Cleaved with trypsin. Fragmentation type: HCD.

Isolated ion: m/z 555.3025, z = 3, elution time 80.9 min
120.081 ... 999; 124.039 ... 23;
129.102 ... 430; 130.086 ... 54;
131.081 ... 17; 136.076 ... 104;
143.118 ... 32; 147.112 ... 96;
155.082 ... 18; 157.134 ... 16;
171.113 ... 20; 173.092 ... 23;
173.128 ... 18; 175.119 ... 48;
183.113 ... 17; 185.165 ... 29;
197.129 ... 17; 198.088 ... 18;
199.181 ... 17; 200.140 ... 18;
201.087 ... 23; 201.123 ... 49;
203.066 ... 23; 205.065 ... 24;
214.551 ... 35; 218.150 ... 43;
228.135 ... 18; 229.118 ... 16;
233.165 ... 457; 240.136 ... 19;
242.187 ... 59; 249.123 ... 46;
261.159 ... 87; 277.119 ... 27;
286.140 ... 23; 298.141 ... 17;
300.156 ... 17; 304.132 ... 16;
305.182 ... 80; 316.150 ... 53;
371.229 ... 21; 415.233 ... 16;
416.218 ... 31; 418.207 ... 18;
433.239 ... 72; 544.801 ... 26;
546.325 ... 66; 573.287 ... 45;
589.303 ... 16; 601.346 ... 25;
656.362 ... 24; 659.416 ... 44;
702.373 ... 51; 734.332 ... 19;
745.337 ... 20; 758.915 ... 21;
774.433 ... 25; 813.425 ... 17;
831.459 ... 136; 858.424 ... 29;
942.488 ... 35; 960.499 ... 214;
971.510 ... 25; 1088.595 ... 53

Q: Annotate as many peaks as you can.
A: imm(F) = 120.081; y_1-H2O = 129.102; y_1-NH3 = 130.086; y_1 = 147.112; y_2-H2O = 200.140; y_2-NH3 = 201.123; int(SD) = 203.066; y_2 = 218.150; int(DL) = 229.118; a_2 = 233.165; int(LK) = 242.187; b_2 = 261.159; int(GDI) = 286.140; int(LSD-H2O) = 298.141; y_3 = 305.182; int(LSD) = 316.150; int(LKE) = 371.229; y_4-H2O = 415.233; y_4-NH3 = 416.218; y_4 = 433.239; y_10 2+ = 544.801; y_5 = 546.325; y_11 2+ = 601.346; y_6 = 659.416; y_13 2+ = 702.373; y_14 2+ = 758.915; y_7 = 774.433; y_8 = 831.459; y_9-H2O = 942.488; y_9 = 960.499; y_10 = 1088.595

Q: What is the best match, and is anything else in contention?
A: FLSDLKEGDIIQSAK
Match confidence: near certain